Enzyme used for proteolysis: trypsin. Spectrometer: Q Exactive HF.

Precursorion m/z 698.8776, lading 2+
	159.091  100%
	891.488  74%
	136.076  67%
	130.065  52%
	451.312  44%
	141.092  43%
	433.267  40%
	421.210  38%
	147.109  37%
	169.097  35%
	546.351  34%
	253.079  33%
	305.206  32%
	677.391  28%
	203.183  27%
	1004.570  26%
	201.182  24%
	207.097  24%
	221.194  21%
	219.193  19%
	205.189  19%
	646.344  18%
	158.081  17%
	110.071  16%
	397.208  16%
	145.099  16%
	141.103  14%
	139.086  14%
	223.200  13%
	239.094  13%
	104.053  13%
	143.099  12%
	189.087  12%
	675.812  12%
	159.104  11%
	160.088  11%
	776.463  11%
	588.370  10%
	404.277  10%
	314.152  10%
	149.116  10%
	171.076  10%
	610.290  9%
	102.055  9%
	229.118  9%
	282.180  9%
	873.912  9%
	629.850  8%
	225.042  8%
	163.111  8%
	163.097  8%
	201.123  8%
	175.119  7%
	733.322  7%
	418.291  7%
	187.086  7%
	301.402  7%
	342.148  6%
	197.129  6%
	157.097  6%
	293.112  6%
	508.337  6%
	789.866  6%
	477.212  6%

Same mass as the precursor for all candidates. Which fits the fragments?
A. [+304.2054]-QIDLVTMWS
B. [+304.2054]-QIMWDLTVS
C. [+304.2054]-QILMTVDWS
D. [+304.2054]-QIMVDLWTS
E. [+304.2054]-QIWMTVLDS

Which one? D, [+304.2054]-QIMVDLWTS. Matched b and y ions by option: 2 for A, 3 for B, 2 for C, 7 for D and 2 for E.

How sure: confident
Fragment annotation:
ion	m/z
Imm-M	104.053
Imm-W	159.091
y2-18	189.087
y2	207.097
b1	433.267
b2	546.351
b3	677.391
b4	776.463
b5	891.488
b6	1004.570